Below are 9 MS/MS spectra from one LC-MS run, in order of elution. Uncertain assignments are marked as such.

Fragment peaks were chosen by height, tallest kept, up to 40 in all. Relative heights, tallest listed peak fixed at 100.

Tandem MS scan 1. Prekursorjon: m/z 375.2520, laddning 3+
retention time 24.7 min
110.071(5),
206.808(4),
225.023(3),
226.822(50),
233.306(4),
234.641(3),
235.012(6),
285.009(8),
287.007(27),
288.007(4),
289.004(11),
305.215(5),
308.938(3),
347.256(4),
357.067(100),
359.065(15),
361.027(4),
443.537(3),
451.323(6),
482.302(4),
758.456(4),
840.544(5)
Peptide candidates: unidentified
Precursor neutral mass: 1122.734 Da

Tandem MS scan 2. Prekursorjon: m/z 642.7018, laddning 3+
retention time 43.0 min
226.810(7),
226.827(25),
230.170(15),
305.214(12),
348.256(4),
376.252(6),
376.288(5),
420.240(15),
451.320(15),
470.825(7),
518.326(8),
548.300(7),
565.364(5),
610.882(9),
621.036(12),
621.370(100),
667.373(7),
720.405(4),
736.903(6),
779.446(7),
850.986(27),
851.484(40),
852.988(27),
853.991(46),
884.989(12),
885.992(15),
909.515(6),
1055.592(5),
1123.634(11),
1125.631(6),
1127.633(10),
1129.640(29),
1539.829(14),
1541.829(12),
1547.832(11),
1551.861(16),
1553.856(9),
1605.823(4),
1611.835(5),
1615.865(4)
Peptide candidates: not identified
Precursor neutral mass: 1925.084 Da

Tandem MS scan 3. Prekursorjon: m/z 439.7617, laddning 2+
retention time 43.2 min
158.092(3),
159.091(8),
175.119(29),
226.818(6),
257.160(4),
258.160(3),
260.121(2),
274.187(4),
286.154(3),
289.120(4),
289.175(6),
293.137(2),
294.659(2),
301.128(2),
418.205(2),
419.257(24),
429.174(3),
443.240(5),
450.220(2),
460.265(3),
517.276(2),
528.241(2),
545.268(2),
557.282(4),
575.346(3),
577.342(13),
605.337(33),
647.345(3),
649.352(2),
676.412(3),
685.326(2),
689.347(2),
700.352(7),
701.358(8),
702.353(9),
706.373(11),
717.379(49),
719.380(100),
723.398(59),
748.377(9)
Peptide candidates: none found
Precursor neutral mass: 877.509 Da

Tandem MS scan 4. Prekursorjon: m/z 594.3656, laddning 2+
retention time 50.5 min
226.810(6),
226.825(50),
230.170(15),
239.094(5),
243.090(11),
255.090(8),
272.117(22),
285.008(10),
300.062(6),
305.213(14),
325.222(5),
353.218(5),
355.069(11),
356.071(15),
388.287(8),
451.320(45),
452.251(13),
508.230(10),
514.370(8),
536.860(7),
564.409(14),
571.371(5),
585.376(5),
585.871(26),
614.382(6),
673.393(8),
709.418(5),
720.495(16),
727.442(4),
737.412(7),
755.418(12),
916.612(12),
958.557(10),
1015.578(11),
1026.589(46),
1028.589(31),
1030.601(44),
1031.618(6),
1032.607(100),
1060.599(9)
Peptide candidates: unidentified
Precursor neutral mass: 1186.717 Da

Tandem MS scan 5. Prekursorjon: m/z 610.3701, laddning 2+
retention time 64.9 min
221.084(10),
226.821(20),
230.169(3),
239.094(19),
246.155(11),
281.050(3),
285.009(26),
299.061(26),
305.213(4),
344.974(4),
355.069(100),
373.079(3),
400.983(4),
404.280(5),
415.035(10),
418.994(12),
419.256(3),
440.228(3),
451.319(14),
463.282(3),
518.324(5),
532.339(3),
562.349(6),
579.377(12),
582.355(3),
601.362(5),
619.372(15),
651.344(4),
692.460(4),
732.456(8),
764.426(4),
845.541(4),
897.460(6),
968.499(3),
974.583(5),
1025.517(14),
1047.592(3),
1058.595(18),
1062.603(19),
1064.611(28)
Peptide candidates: {"[TMTpro]-VSQIIEAR": "70%", "something else": "30%"}
Precursor neutral mass: 1218.726 Da
Fragment matches:
221.084(10) unassigned,
226.821(20) unassigned,
230.169(3) unassigned,
239.094(19) unassigned,
246.155(11) y2,
281.050(3) unassigned,
285.009(26) unassigned,
299.061(26) unassigned,
305.213(4) cleaved tag,
344.974(4) unassigned,
355.069(100) unassigned,
373.079(3) unassigned,
400.983(4) unassigned,
404.280(5) b1,
415.035(10) unassigned,
418.994(12) unassigned,
419.256(3) unassigned,
440.228(3) unassigned,
451.319(14) unassigned,
463.282(3) unassigned,
518.324(5) unassigned,
532.339(3) unassigned,
562.349(6) unassigned,
579.377(12) unassigned,
582.355(3) unassigned,
601.362(5) y5,
619.372(15) b3,
651.344(4) unassigned,
692.460(4) unassigned,
732.456(8) b4,
764.426(4) unassigned,
845.541(4) b5,
897.460(6) unassigned,
968.499(3) unassigned,
974.583(5) b6,
1025.517(14) unassigned,
1047.592(3) unassigned,
1058.595(18) unassigned,
1062.603(19) unassigned,
1064.611(28) unassigned

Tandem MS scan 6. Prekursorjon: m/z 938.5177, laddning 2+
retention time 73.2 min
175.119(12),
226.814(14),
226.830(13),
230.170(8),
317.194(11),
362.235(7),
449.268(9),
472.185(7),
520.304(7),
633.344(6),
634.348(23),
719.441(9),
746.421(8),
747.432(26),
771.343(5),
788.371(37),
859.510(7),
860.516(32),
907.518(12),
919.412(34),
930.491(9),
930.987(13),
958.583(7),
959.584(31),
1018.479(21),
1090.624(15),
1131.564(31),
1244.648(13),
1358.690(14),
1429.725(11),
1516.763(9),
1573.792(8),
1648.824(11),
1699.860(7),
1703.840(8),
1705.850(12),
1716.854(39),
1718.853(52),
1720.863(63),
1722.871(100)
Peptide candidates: unassigned
Precursor neutral mass: 1875.021 Da
A peptide near this m/z would explain some peaks: [TMTpro]-GSANILVMPNMEAAR [z=2] - y1 175.119, y3 317.194, b2 449.268, b3 520.304, b4 634.348, b5 747.432, y7 788.371, b6 860.516, y8 919.412, b7 959.584, y9 1018.479, b8 1090.624, y10 1131.564, y11 1244.648, y12 1358.690, y13 1429.725, y14 1516.763

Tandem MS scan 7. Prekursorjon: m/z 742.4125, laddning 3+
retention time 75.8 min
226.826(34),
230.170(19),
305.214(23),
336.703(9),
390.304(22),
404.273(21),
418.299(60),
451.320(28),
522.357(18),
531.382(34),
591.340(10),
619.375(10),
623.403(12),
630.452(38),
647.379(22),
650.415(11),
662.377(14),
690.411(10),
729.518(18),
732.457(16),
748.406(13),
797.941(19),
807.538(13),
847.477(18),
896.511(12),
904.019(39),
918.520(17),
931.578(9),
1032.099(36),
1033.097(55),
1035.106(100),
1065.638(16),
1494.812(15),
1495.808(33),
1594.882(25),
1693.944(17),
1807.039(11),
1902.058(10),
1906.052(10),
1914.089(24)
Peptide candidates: no reliable match
Precursor neutral mass: 2224.216 Da
A peptide near this m/z would explain some peaks: [TMTpro]-IIVVSDEVAADTVRK[TMTpro] [z=3] - y1 451.320, b2 531.382, b3 630.452, b4 729.518, y4 807.538, b6 931.578, y11 1494.812

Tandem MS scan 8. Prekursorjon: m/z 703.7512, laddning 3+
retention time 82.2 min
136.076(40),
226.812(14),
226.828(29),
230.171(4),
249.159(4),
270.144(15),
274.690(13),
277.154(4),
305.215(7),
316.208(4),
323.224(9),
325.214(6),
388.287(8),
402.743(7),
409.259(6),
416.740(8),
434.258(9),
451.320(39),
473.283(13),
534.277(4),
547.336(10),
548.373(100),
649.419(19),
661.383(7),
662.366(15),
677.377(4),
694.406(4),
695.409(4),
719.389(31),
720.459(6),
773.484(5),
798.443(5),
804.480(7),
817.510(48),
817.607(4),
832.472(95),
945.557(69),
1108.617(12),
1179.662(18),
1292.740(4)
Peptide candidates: no reliable match
Precursor neutral mass: 2108.232 Da

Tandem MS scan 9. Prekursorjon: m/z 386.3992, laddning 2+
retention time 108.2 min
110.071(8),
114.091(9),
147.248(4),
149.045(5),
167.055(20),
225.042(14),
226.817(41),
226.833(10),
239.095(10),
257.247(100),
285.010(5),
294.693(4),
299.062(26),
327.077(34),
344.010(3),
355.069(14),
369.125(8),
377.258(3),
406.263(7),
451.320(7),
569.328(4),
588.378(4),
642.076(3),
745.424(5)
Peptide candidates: unassigned
Precursor neutral mass: 770.784 Da

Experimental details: The material is from Bdellovibrio bacteriovorus HD100. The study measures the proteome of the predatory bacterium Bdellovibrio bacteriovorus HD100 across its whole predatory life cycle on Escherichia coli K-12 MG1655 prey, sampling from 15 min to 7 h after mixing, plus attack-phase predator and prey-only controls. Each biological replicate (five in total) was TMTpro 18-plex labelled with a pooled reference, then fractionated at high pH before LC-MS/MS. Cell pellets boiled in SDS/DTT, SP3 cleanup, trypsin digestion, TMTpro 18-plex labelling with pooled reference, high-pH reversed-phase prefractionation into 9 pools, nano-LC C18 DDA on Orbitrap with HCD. Experimental condition: strain: HD100 and K-12 MG1655; material: cell pellet; genotype: wild type; medium: Ca/HEPES buffer. Protease: trypsin. Acquisition was done on Orbitrap Fusion Lumos.